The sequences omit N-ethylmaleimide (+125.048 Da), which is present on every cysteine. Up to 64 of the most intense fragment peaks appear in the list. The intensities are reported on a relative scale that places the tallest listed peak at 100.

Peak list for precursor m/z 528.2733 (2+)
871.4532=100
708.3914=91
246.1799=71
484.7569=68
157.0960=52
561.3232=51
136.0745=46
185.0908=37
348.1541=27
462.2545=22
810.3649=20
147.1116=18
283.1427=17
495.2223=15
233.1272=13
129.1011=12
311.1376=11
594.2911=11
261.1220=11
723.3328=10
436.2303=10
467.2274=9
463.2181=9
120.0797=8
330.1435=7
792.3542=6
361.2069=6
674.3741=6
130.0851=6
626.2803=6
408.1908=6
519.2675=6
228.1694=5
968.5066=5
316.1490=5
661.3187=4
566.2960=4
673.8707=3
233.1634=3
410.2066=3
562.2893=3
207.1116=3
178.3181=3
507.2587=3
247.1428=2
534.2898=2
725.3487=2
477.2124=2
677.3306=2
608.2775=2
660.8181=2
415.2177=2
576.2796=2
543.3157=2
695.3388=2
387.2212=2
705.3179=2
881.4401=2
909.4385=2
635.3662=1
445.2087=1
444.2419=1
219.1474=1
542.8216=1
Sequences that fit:
1) SPYFVTDVK (prob. 0.99)
Modifications: none | Calculated mass: 1054.5335 Da | Precursor mass error: -1.4 ppm | Intensity explained: 95% | Cleavages seen: 8 of 8 | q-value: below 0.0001 | Termini: one end was not made by the enzyme | Residues the ladder does not order: none
Peak identities: 147.1116 = y1 +K, 246.1799 = y2 +V, 361.2069 = y3 +D, 462.2545 = y4 +T, 561.3232 = y5 +V, 708.3914 = y6 +F, 871.4532 = y7 +Y, 436.2303 = y7²⁺, 968.5066 = y8 +P, 484.7569 = y8²⁺, 185.0908 = b2 +SP, 348.1541 = b3 +Y, 495.2223 = b4 +F, 594.2911 = b5 +V, 695.3388 = b6 +T, 810.3649 = b7 +D, 909.4385 = b8 +V, 129.1011 = y1-H2O, 130.0851 = y1-NH3, 228.1694 = y2-H2O, 444.2419 = y4-H2O, 543.3157 = y5-H2O, 330.1435 = b3-H2O, 477.2124 = b4-H2O, 576.2796 = b5-H2O, 677.3306 = b6-H2O, 792.3542 = b7-H2O, 157.0960 = a2, 467.2274 = a4, 566.2960 = a5, 881.4401 = a8, 519.2675 = p-H2O²⁺, 219.1474 = int. FV-CO, 233.1272 = int. PY-CO, 247.1428 = int. FV, 261.1220 = int. PY, 283.1427 = int. YF-CO, 311.1376 = int. YF, 316.1490 = int. VTD, 408.1908 = int. PYF, 410.2066 = int. YFV, 415.2177 = int. VTDV, 463.2181 = int. FVTD, 507.2587 = int. PYFV, 723.3328 = int. PYFVTD, 120.0797 = F immonium, 136.0745 = Y immonium

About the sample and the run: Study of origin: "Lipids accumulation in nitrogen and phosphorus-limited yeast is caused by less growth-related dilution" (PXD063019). The study's record names Yarrowia lipolytica and Rhodotorula toruloides. Sample conditions: strain: IFO0880; material: cells; method: label-free data-dependent acquisition, Orbitrap Fusion Lumos. Proteolysis: trypsin. Fragmentation = HCD.